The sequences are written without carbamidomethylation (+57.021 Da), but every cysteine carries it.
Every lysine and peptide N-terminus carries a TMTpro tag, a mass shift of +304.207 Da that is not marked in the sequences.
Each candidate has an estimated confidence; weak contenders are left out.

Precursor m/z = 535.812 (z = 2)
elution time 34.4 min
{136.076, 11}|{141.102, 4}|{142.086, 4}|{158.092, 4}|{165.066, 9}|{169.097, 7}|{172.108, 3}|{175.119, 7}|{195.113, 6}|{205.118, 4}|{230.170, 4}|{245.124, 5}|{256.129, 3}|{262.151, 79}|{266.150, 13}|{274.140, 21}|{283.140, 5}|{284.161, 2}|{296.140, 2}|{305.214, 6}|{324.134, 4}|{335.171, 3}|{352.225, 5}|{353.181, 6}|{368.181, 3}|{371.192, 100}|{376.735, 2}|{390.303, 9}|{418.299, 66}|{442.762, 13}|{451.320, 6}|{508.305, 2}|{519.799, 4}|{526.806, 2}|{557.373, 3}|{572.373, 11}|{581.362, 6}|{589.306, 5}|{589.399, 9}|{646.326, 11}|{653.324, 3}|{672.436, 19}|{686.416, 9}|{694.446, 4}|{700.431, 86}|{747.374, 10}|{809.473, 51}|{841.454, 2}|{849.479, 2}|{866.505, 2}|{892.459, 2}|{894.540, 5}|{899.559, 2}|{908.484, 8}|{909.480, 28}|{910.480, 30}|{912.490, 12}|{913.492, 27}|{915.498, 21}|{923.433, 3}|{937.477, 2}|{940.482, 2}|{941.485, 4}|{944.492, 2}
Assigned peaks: 274.140 = y3 +PAS | 371.192 = y4 +P | 653.324 = y7 +PGQ | 418.299 = b1 +L | 572.373 = b3 +PG | 700.431 = b4 +Q | 894.540 = b6 +PP | 256.129 = y3-H2O | 353.181 = y4-H2O | 390.303 = a1 | 672.436 = a4 | 526.806 = precursor-H2O++ | 266.150 = internal-PPA | 283.140 = internal-PGQ | 305.214 = whole tag
Top candidate: LPGQPPAS
Match confidence: very likely
Not ruled out: none
Elemental formula: C42[13C]7H80N10[15N]2O14 | Monoisotopic mass: 1069.6092 Da | Cleavages seen: 5 of 7 | Precursor neutral mass: 1069.609 Da | Termini: one end was not made by the enzyme | Residues the ladder does not order: P2-G3, A7-S8

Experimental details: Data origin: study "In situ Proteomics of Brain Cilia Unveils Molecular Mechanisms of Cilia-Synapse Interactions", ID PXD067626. The origin of the sample is Mus musculus. Sample conditions: extract: streptavidin-enriched biotinylated proteins; fraction: fraction 5. Proteolysis was carried out with trypsin. The fragments were produced by HCD.